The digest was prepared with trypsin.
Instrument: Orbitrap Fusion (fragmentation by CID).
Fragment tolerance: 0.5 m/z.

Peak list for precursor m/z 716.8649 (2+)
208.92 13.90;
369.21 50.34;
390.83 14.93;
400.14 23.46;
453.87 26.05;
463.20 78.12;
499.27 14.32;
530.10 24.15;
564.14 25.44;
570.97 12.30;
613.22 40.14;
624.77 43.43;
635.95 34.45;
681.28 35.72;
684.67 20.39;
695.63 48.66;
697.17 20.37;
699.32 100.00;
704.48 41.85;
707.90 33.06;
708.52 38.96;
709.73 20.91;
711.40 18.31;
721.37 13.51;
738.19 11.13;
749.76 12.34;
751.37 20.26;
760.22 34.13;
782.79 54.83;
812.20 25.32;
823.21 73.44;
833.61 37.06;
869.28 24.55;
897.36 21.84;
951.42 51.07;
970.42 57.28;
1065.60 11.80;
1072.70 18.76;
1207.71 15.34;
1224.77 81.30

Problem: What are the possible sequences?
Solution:
1) AHC(cam)IQQMTSK(tmt): 0.99

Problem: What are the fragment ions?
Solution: {"1224.77": "y8", "463.20": "y2", "823.21": "y5", "970.42": "b8", "951.42": "y6", "369.21": "b3", "613.22": "y8++", "681.28": "y9++", "707.90": "parent-H2O++", "564.14": "y3", "869.28": "b7", "208.92": "b2", "721.37": "b6-NH3", "738.19": "b6"}

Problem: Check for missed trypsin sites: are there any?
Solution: Missed cleavages: none.

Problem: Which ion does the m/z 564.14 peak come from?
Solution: m/z 564.14 is due to y3, that is, the last 3 residues (TSK), charge 1+.

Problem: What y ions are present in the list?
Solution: y2, y3, y5, y6, y8 and y9.